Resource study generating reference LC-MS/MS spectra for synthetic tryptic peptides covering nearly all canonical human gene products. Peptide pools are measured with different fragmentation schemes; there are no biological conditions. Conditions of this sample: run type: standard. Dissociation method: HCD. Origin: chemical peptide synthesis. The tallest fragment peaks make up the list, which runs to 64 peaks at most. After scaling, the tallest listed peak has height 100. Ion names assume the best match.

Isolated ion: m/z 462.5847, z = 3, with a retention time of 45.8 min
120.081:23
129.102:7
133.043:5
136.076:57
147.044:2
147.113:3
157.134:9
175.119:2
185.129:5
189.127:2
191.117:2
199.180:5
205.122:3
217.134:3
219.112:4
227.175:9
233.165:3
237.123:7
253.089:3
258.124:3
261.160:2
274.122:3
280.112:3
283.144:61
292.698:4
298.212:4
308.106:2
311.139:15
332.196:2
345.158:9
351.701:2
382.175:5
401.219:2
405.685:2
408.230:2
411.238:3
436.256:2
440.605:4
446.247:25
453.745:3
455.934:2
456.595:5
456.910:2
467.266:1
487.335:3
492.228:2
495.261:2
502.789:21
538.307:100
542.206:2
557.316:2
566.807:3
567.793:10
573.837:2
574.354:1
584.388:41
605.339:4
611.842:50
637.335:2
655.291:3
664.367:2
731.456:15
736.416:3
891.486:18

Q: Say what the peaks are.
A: imm F at 120.081 | y1-H2O at 129.102 | imm C(cam) at 133.043 | imm Y at 136.076 | y1 at 147.113 | int AI-CO at 157.134 | int AI at 185.129 | int FA-CO at 191.117 | int FA at 219.112 | int IC[+57.0215] at 274.122 | int C[+57.0215]F-CO at 280.112 | a2 at 283.144 | y5++ at 292.698 | int C[+57.0215]F at 308.106 | b2 at 311.139 | int FAI at 332.196 | int AIC[+57.0215] at 345.158 | b3 at 382.175 | y10+++ at 408.230 | y7++ at 446.247 | precursor-NH3+++ at 456.910 | a4 at 467.266 | y4 at 487.335 | int FAIC[+57.0215] at 492.228 | b4 at 495.261 | y8++ at 502.789 | y9++ at 538.307 | y5 at 584.388 | y10++ at 611.842 | b5 at 655.291 | y6 at 731.456 | y7 at 891.486

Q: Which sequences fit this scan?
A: YFAIC[+57.0215]FPLRAK (secure)